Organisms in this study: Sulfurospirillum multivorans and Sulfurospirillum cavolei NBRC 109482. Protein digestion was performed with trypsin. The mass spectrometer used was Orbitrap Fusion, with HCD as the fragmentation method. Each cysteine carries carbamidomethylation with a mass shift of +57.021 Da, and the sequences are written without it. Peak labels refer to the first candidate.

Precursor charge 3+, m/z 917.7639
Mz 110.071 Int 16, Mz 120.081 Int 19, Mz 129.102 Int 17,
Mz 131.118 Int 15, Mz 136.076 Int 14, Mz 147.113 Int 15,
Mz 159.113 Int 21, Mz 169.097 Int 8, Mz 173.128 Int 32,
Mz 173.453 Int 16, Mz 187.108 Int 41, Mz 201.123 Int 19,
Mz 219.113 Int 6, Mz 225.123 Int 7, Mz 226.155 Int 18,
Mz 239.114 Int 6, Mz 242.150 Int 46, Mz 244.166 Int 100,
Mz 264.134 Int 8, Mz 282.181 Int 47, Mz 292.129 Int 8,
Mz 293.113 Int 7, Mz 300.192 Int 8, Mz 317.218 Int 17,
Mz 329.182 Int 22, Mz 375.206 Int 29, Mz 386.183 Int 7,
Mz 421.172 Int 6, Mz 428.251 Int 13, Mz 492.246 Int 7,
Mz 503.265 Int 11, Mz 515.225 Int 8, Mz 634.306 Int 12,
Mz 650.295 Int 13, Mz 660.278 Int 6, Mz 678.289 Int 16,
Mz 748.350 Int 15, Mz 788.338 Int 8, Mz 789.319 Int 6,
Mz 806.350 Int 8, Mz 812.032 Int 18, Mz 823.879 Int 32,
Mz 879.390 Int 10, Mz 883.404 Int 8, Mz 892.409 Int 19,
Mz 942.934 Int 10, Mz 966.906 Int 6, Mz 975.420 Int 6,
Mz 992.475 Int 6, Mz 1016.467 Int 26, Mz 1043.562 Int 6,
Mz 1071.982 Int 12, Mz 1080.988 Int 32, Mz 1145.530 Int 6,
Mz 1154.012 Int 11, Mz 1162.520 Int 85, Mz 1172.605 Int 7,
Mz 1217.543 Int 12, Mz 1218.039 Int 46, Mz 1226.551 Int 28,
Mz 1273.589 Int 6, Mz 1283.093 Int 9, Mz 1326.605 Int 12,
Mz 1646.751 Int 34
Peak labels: 147.113 is y1 +K, 244.166 is y2 +P, 375.206 is y3 +M, 503.265 is y4 +Q, 634.306 is y5 +M, 748.350 is y6 +N, 1145.530 is y9 +HLM(ox), 1273.589 is y10 +Q, 1646.751 is y13 +PFE, 823.879 is y13++, 892.409 is y14++ +H, 942.934 is y15++ +T, 1016.467 is y16++ +F, 1080.988 is y17++ +E, 1162.520 is y18++ +Y, 1226.551 is y19++ +Q, 1283.093 is y20++ +I, 1326.605 is y21++ +S, 187.108 is b2 +VS, 300.192 is b3 +I, 428.251 is b4 +Q, 129.102 is y1-H2O, 226.155 is y2-H2O, 883.404 is y14-H2O++, 1071.982 is y17-H2O++, 1154.012 is y18-NH3++, 1217.543 is y19-H2O++, 1218.039 is y19-NH3++, 169.097 is b2-H2O, 282.181 is b3-H2O, 159.113 is a2, 173.128 is internal SI-CO, 201.123 is internal SI, 239.114 is internal TH, 242.150 is internal IQ, 264.134 is internal QY-CO, 292.129 is internal QY, 293.113 is internal YE, 329.182 is internal SIQ, 386.183 is internal FTH, 421.172 is internal QYE, 492.246 is internal SIQY, 515.225 is internal EFTH, 110.071 is Imm-H, 120.081 is Imm-F, 136.076 is Imm-Y
Ranking:
  VSIQYEFTHPFEQHLM(ox)NMQMPK (65%)
  VSIQYEFTHPFEQH(ox)LMNMQMPK (35%)
These differ only in where the modification sits.
Source protein: Periplasmic component of nickel/cobalt ECF transporter, NikK (SMUL_1631, A0AA86AMC1); Organism: Sulfurospirillum multivorans; Neutral mass: 2750.270 Da